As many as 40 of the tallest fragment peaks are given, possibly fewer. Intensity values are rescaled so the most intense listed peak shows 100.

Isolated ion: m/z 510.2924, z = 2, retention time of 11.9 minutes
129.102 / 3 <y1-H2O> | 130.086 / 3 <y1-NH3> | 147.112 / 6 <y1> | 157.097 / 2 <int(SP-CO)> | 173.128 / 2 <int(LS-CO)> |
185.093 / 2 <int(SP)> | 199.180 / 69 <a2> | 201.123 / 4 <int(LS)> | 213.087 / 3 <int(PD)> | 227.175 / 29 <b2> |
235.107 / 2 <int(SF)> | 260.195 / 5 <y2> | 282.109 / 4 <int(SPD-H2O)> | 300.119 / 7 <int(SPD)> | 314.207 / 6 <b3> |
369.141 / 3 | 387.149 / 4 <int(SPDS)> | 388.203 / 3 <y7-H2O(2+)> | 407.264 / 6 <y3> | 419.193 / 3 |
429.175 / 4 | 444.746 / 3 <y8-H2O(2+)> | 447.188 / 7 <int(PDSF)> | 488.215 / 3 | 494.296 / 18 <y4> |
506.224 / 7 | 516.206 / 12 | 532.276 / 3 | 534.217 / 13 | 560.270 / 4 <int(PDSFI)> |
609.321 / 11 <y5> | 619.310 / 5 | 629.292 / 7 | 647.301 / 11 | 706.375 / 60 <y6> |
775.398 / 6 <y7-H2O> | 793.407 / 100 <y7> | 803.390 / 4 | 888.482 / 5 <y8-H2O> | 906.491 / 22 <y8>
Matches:
1) ILSPDSFIK (prob. 99%)
Mods: none; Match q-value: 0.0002; Neutral mass: 1018.570 Da; Stretches of unproven order: none

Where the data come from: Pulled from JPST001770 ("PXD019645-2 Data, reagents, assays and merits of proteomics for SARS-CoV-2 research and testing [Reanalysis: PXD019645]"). The proteins underwent trypsin digestion. Instrument of acquisition: Orbitrap Fusion Lumos.